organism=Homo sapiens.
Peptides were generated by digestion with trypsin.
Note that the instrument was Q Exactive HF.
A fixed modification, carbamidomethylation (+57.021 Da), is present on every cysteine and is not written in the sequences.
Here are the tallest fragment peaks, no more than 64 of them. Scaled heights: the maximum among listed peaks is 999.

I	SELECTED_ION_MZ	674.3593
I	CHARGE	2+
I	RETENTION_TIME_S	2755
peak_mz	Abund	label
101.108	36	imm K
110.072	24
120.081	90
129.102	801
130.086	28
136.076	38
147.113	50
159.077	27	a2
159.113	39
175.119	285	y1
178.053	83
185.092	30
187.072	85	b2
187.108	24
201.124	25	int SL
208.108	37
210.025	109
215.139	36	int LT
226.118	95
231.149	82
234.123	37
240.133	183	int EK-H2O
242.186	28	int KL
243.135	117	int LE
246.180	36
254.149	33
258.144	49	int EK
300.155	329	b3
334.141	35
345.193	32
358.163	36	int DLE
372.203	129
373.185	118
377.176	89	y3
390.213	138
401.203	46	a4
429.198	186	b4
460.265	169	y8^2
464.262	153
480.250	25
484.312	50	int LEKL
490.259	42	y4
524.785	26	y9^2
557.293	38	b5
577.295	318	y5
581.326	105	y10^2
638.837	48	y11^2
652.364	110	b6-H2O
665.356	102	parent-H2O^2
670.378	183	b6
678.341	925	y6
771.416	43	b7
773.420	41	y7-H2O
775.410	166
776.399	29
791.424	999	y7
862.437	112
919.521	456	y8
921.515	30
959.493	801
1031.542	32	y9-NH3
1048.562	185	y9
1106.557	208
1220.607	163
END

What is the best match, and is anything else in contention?
ADLEKLTSLSDR - 0.99

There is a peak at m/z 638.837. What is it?
m/z 638.837 is labelled y11^2, which refers to the last 11 residues (DLEKLTSLSDR), charge 2+.